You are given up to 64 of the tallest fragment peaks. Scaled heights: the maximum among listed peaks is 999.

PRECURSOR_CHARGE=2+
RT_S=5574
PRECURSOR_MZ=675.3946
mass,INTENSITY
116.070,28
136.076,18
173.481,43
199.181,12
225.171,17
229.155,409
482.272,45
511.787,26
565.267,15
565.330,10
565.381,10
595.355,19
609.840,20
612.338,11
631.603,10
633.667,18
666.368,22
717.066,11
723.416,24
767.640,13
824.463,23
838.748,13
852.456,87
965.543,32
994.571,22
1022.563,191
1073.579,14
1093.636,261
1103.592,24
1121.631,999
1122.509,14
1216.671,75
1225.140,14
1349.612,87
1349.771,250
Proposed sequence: RLPDLQEIGVPL
ID confidence: 0.99
Molecular formula: C61H104N16O18 | Intensity explained: 83% | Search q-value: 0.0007 | Source protein: Protocadherin-8 (PCDH8, O95206) | Precursor neutral mass: 1348.775 Da | Order not shown by the fragments: R1-D4
Fragment assignments: 229.16: y2 | 482.27: b4 | 511.79: b9++ | 595.36: b5 | 609.84: b11++ | 723.42: b6 | 824.46: a7 | 852.46: b7 | 965.54: b8 | 994.57: a9 | 1022.56: b9 | 1093.64: a10 | 1121.63: b10 | 1349.77: parent

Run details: Species: Homo sapiens. Sample details: run type: fraction series; strain: SK-N-MC expressing HLA-A*02:01; material: cells; health: Ewing sarcoma; treatment: untreated; extract: HLA class I peptides (bb7.2 immunoprecipitation); fraction: 6. No enzymatic digestion preceded the measurement of these peptides. Instrument used: Orbitrap Fusion.